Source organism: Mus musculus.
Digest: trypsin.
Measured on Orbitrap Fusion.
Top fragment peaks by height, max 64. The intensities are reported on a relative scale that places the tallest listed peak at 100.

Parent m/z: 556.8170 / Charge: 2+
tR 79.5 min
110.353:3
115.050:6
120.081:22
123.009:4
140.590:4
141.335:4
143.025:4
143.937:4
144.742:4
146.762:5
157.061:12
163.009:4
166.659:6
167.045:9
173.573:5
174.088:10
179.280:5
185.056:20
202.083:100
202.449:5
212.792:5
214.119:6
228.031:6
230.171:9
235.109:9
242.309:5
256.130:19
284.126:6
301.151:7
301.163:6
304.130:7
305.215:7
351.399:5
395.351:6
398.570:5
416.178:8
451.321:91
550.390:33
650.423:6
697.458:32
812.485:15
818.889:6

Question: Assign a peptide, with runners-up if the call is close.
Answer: SNVDFVK[TMTpro], high, 98%

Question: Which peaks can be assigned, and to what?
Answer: {"imm(F)": 120.081, "a2+": 174.088, "b2-NH3+": 185.056, "b2+": 202.083, "int. NV": 214.119, "b3-NH3+": 284.126, "b3+": 301.151, "intact tag": 305.215, "b4+": 416.178, "y1+": 451.321, "y2+": 550.390, "y3+": 697.458, "y4+": 812.485}